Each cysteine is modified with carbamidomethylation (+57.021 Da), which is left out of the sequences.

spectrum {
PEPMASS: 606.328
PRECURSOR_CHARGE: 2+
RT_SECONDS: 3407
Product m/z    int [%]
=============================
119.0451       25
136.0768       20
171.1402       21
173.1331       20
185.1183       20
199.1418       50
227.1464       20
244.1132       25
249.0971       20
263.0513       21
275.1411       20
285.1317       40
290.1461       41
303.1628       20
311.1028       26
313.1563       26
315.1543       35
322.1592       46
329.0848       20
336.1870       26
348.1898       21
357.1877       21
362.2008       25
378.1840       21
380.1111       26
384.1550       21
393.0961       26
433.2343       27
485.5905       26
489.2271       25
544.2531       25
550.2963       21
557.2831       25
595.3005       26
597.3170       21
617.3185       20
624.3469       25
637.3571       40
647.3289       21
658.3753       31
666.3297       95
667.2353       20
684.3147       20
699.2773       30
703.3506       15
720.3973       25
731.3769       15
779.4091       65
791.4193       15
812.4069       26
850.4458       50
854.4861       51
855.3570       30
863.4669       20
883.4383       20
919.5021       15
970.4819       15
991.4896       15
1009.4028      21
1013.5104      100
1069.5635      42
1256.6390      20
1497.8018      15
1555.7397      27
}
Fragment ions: {"136.0768": "immonium Y", "199.1418": "b2", "362.2008": "b3", "597.3170": "p-H2O^2", "666.3297": "y6", "779.4091": "y7", "850.4458": "y8", "1013.5104": "y9"}
Hits:
  VVYAIAYEGAR [90%]
Calculated mass: 1210.6346 Da | Intensity explained: 24% | Bonds covered: 4 of 10 | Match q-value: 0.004 | Measured neutral mass: 1210.641 Da | Residues whose order the peaks leave open: A6-R11

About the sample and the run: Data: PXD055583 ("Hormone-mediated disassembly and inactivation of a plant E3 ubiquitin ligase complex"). The sample comes from Arabidopsis thaliana. enzyme=trypsin. Data were collected on TripleTOF 5600.